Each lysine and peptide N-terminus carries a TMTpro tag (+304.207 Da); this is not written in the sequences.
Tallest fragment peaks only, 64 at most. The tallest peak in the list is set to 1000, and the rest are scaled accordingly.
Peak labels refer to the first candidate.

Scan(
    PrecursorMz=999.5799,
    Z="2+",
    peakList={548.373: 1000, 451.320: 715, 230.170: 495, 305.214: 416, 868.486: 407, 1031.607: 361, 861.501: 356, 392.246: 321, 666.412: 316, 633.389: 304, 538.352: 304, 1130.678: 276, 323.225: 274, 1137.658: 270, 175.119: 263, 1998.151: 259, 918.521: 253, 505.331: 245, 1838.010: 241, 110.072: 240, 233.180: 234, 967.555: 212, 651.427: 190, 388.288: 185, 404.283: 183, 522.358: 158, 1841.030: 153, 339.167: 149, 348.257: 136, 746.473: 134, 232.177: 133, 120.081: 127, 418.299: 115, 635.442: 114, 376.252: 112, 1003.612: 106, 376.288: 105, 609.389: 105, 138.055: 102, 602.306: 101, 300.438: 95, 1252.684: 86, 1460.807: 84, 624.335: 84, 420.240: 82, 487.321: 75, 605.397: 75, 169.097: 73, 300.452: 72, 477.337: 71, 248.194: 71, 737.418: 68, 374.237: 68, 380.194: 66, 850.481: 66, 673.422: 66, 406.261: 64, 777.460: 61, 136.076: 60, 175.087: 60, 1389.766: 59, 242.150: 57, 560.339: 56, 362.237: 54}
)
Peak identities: 451.320 -> y1, 538.352 -> y2, 609.389 -> y3, 666.412 -> y4, 868.486 -> y5, 967.555 -> y6, 1137.658 -> y8, 1252.684 -> y9, 392.246 -> b1, 505.331 -> b2, 633.389 -> b3, 746.473 -> b4, 861.501 -> b5, 918.521 -> b6, 1031.607 -> b7, 1130.678 -> b8, 1389.766 -> b10, 1460.807 -> b11, 850.481 -> y5-H2O, 487.321 -> b2-H2O, 477.337 -> a2, 605.397 -> a3, 1003.612 -> a7, 1998.151 -> p, 242.150 -> internal IQ, 305.214 -> tag ion
Peptide call: SIQLDGLVW(ox)GASK
Est. probability: 0.90
PTMs: oxidation on W9
Molecular formula: C78[13C]14H150N18[15N]4O26
Calculated mass: 1997.1443 Da
Mass error: +0.5 ppm
Share of listed intensity explained: 50%
Cleavages seen: 12 of 12
From protein: Elongation factor 1-delta (EEF1D, P29692)
Organism: Homo sapiens

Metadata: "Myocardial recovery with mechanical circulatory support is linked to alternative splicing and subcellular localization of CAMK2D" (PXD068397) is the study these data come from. Sample from Homo sapiens. Protease for the digest: trypsin. What were the spectra measured on? Q Exactive HF-X. Fragment m/z values are singly charged equivalents where a charge could be assigned, and as recorded otherwise.